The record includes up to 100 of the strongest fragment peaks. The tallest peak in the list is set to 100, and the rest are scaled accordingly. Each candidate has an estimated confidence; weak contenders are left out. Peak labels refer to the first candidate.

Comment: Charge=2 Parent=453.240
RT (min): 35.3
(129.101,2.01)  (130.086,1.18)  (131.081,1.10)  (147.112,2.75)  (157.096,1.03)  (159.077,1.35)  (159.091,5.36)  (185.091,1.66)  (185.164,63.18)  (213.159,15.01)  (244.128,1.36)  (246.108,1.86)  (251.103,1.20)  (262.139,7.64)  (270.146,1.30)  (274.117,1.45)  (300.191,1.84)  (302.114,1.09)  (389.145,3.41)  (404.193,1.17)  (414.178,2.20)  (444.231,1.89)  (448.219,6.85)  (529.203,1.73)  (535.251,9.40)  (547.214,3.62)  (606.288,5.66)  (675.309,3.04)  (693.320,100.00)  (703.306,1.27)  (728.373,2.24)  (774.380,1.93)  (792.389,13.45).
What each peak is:
- 147.112: y1+ +K
- 262.139: y2+ +D
- 448.219: y3+ +W
- 535.251: y4+ +S
- 606.288: y5+ +A
- 693.320: y6+ +S
- 792.389: y7+ +V
- 213.159: b2+ +LV
- 300.191: b3+ +S
- 129.101: y1-H2O+
- 130.086: y1-NH3+
- 244.128: y2-H2O+
- 675.309: y6-H2O+
- 774.380: y7-H2O+
- 185.164: a2+
- 444.231: precursor-H2O++
- 131.081: SA-CO internal
- 159.077: SA internal
- 246.108: SAS internal
- 274.117: SW internal
- 302.114: WD internal
- 389.145: SWD internal
- 159.091: imm W
First choice: LVSASWDK
Estimated probability: 99%
Modifications: none | Elemental formula: C41H64N10O13 | Bond coverage: 7 of 7 | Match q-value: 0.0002 | Measured neutral mass: 904.465 Da | Order taken from the database: none

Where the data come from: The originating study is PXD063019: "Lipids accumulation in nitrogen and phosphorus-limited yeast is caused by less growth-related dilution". The study's record names Yarrowia lipolytica and Rhodotorula toruloides. Conditions of this sample: strain: IFO0880; material: cells; method: label-free data-dependent acquisition, Orbitrap Fusion Lumos. For digestion, trypsin was used. Fragmentation was carried out by HCD.